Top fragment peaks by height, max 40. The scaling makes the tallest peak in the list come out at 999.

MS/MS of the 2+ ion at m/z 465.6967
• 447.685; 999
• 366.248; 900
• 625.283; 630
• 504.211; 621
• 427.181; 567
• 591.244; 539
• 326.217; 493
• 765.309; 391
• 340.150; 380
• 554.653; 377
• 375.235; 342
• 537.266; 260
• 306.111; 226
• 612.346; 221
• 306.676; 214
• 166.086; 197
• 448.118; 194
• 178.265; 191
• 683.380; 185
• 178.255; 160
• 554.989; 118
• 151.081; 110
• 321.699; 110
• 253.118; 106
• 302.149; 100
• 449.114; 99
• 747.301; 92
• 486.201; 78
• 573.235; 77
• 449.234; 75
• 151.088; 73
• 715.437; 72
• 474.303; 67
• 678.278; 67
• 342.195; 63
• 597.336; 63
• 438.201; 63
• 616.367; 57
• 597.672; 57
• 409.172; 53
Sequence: SAM(ox)PTSSSF (0.99)
PTMs: oxidation on M3
Elemental formula: C38H59N9O16S
Calculated mass: 929.3800 Da
Precursor error: -1.3 ppm
Share of listed intensity explained: 42%
Bonds covered: 5 of 8
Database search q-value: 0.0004
Protein match: Centrosomal protein of 170 kDa (CEP170, Q5SW79)
Protein positions: 1273-1281
Neutral mass: 929.379 Da
Residues the ladder does not order: S1-M3, P4-T5
Labelled peaks:
• 447.685; 999 unknown
• 366.248; 900 unknown
• 625.283; 630 y6
• 504.211; 621 b5
• 427.181; 567 y4
• 591.244; 539 b6
• 326.217; 493 unknown
• 765.309; 391 b8
• 340.150; 380 y3
• 554.653; 377 unknown
• 375.235; 342 unknown
• 537.266; 260 unknown
• 306.111; 226 b3
• 612.346; 221 unknown
• 306.676; 214 unknown
• 166.086; 197 y1
• 448.118; 194 unknown
• 178.265; 191 unknown
• 683.380; 185 unknown
• 178.255; 160 unknown
• 554.989; 118 unknown
• 151.081; 110 unknown
• 321.699; 110 unknown
• 253.118; 106 y2
• 302.149; 100 unknown
• 449.114; 99 unknown
• 747.301; 92 b8-H2O
• 486.201; 78 b5-H2O
• 573.235; 77 b6-H2O
• 449.234; 75 unknown
• 151.088; 73 unknown
• 715.437; 72 unknown
• 474.303; 67 unknown
• 678.278; 67 b7
• 342.195; 63 unknown
• 597.336; 63 unknown
• 438.201; 63 unknown
• 616.367; 57 unknown
• 597.672; 57 unknown
• 409.172; 53 y4-H2O

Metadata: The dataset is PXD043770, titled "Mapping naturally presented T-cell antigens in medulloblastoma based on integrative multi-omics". Species of origin: Homo sapiens. Sample conditions: material: brain tumor tissue; clinical group: medulloblastoma; extract: HLA class I immunoprecipitation (W6/32). Note that the peptides were measured with no protease digestion. Instrument: Orbitrap Fusion Lumos, CID.